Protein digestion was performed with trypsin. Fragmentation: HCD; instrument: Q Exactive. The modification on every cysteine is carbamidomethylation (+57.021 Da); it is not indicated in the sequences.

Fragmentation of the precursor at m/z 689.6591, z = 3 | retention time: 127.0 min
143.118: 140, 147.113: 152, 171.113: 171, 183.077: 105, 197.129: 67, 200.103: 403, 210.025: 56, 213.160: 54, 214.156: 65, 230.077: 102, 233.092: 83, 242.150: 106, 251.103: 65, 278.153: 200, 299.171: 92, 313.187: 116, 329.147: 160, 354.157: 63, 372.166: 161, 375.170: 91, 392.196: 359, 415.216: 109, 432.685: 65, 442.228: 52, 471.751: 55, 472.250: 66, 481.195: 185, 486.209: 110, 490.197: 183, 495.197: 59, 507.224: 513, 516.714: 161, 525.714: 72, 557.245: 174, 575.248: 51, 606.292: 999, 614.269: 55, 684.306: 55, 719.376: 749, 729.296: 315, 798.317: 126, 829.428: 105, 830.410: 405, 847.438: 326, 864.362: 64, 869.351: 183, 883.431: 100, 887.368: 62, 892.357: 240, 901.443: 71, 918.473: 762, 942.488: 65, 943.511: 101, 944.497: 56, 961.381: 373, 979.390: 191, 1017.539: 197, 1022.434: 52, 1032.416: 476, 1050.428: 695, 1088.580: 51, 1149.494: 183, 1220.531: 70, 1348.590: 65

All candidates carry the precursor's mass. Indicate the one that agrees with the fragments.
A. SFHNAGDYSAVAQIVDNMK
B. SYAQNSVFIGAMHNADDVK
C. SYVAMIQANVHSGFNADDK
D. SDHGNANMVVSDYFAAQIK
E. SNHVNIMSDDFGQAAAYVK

Candidate A: SFHNAGDYSAVAQIVDNMK. The matched b and y ions number 24 for A, 2 for B, 2 for C, 2 for D and 2 for E.

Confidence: confident
Peak identities:
ion	m/z
int(AV-CO)	143.118
y1	147.113
int(AV)	171.113
int(AQ)	200.103
int(IV)	213.160
int(QI-CO)	214.156
int(DN)	230.077
int(YS-H2O)	233.092
int(QI)	242.150
int(YS)	251.103
y2	278.153
int(VAQ)	299.171
int(AQI)	313.187
int(VDN)	329.147
b3-H2O	354.157
b3	372.166
y3-NH3	375.170
y3	392.196
y7-H2O(2+)	415.216
int(IVDN)	442.228
b9-H2O(2+)	481.195
b4	486.209
b9(2+)	490.197
y4	507.224
b10-H2O(2+)	516.714
b10(2+)	525.714
b5	557.245
b11(2+)	575.248
y5	606.292
b6	614.269
y6	719.376
b7	729.296
y7-H2O	829.428
y7-NH3	830.410
y7	847.438
a8	864.362
b8	892.357
y8-NH3	901.443
y8	918.473
b9-H2O	961.381
b9	979.390
y9	1017.539
a10	1022.434
b10-H2O	1032.416
b10	1050.428
y10	1088.580
b11	1149.494
b12	1220.531
b13	1348.590